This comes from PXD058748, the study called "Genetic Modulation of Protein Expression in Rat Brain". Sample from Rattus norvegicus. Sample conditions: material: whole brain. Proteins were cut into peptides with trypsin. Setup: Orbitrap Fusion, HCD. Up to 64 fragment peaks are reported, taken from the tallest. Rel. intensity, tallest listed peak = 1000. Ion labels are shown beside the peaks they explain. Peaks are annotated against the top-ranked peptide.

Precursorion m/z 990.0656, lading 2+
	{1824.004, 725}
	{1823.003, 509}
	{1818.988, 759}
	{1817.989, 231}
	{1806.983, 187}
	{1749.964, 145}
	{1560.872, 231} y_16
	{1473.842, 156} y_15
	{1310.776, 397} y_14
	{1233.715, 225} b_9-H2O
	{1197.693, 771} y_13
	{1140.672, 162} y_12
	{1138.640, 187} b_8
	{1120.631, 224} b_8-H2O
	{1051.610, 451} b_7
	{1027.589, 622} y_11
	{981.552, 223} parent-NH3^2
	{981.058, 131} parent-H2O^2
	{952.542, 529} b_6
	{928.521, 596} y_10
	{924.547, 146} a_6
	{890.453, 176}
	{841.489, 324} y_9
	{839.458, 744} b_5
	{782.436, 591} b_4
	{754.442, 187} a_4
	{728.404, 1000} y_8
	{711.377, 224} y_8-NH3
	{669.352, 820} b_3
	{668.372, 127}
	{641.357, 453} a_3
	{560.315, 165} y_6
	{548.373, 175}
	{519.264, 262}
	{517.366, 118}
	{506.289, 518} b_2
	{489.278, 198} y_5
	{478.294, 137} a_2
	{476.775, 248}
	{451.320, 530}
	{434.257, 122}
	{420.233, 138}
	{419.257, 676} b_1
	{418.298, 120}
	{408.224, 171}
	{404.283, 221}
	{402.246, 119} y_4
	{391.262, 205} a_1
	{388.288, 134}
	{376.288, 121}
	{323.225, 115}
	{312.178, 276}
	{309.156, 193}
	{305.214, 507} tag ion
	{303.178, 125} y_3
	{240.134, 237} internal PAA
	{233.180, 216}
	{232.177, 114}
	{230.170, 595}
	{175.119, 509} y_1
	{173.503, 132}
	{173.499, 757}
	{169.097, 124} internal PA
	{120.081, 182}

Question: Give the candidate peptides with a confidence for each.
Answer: (tmtpro)-NSYLGLVSLPAASVAGR
Confidence: firm
Also possible: none in contention